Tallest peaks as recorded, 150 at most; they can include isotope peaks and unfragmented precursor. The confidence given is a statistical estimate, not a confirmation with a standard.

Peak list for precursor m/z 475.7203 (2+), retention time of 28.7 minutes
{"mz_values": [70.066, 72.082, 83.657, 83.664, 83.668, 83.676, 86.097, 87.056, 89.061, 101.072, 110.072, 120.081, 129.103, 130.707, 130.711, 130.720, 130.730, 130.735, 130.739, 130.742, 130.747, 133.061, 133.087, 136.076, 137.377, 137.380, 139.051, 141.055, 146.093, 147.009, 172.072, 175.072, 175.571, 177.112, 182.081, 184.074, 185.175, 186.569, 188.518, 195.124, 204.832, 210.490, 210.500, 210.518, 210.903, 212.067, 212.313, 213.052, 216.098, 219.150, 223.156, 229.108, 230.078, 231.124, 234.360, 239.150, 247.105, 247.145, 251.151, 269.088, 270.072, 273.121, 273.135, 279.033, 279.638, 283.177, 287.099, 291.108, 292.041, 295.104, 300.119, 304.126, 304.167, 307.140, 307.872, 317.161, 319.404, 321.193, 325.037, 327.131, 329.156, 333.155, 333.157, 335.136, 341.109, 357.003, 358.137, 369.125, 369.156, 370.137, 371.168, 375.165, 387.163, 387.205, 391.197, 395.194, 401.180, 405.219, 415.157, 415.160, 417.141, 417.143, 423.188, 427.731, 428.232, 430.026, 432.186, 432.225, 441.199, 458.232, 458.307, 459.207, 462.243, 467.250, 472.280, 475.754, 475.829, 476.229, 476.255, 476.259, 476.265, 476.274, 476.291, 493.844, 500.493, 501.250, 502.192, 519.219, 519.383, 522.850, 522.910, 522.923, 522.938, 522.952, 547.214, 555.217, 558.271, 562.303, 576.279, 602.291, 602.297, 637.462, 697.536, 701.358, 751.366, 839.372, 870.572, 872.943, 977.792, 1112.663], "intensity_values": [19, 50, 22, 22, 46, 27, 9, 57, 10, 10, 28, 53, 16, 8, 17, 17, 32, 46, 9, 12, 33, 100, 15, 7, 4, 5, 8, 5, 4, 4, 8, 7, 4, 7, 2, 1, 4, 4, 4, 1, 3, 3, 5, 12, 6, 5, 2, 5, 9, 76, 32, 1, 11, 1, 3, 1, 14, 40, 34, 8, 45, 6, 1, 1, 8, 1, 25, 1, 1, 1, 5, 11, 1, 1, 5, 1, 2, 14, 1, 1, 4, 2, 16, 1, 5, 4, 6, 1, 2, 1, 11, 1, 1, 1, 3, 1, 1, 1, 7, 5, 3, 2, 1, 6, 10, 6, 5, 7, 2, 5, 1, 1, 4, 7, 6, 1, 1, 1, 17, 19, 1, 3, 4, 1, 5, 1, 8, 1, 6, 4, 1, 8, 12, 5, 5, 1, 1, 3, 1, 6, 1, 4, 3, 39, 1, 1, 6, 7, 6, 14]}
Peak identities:
y1+ +N: 133.061
y2+ +N: 247.105
y3+ +G: 304.126
y4+ +A: 375.165
y5+ +G: 432.186
y6+ +S: 519.219
b2+ +VF: 247.145
b3+ +G: 304.167
b4+ +Q: 432.225
b6+ +SG: 576.279
y2-NH3+: 230.078
y3-NH3+: 287.099
y4-NH3+: 358.137
y5-NH3+: 415.157
y6-NH3+: 502.192
b5-H2O+: 501.250
b6-H2O+: 558.271
a2+: 219.150
int(SGA): 216.098
int(GQS): 273.121
int(FGQ): 333.157
imm. V: 72.082
imm. N: 87.056
imm. Q: 101.072
imm. F: 120.081
Match: VFGQSGAGNN, confident
Molecular formula: C39H59N13O15; Mass error: +0.7 ppm; Intensity explained: 35%; Bonds covered: 8 of 9; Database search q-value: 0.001; Order taken from the database: V1-F2

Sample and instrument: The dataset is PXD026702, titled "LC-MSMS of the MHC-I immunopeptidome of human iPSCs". The specimen is from Homo sapiens. Prep note: protease digestion skipped. Analysis was carried out on Q Exactive HF.